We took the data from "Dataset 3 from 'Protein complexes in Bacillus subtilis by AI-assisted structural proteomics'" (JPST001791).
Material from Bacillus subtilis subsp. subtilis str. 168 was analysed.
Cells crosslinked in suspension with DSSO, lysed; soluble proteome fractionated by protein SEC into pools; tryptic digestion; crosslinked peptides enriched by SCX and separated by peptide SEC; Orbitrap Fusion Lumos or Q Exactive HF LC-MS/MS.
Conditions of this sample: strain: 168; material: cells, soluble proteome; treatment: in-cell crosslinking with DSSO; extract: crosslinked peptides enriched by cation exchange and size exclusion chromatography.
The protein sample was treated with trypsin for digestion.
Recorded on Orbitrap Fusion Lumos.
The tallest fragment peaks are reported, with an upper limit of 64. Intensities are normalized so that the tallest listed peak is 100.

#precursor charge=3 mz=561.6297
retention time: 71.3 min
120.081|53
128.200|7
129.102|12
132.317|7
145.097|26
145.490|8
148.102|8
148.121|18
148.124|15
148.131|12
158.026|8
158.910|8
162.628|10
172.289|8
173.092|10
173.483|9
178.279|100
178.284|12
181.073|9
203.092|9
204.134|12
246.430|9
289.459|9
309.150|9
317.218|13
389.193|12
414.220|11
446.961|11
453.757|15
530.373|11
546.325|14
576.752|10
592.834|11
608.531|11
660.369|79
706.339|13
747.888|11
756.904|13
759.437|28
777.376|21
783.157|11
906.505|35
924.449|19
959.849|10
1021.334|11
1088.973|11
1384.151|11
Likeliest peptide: TAFGESLAFVNTQLGK
Estimated probability: 0.99
Modified residues: none; Monoisotopic mass: 1681.8675 Da; Bond coverage: 8 of 15; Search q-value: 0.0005
Fragment ions: imm F 120.081, y1-H2O 129.102, a2 145.097, b2 173.092, y2 204.134, y3 317.218, y8^2 453.757, y5 546.325, y6 660.369, b7 706.339, y7 759.437, b8 777.376, y8 906.505, b9 924.449